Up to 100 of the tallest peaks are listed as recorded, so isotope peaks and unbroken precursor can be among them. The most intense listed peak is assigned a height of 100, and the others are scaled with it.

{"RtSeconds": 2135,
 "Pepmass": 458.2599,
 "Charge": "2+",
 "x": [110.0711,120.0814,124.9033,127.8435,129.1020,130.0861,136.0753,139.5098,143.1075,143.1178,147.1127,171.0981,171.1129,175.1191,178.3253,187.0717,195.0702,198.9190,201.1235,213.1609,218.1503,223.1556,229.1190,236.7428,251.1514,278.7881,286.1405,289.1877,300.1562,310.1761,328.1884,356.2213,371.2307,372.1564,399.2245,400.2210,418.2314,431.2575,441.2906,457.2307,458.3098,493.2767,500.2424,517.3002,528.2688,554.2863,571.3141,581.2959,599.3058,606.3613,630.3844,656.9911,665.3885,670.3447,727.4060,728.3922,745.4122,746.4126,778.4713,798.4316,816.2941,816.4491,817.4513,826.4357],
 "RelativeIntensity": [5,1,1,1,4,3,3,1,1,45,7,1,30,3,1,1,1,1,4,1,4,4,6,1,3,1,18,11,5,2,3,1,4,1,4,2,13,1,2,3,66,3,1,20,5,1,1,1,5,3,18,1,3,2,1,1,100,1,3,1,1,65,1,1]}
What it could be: {"VADLVEAAK": 0.99}
PTMs: none
Calculated mass: 914.5073 Da
Share of listed intensity explained: 74%
Bond coverage: 8 of 8
Neutral mass: 914.505 Da
Fragment matches:
129.1020 → y1-H2O
130.0861 → y1-NH3
143.1178 → a2
147.1127 → y1
171.1129 → b2
187.0717 → int. AD
201.1235 → y2-NH3
213.1609 → int. LV
218.1503 → y2
229.1190 → int. DL
286.1405 → b3
289.1877 → y3
300.1562 → int. ADL
328.1884 → int. DLV
371.2307 → a4
399.2245 → b4
400.2210 → y4-H2O
418.2314 → y4
457.2307 → int. DLVE
517.3002 → y5
630.3844 → y6
727.4060 → y7-H2O
745.4122 → y7
746.4126 → y7 M+1
798.4316 → y8-H2O
816.4491 → y8
817.4513 → y8 M+1

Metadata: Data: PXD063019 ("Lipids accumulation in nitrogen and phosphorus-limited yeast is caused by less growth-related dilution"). Species in the dataset: Yarrowia lipolytica and Rhodotorula toruloides. Conditions of this sample: strain: IFO0880; material: cells; method: label-free data-dependent acquisition, Orbitrap Fusion Lumos. Proteins were proteolysed with trypsin. The method of fragmentation was HCD.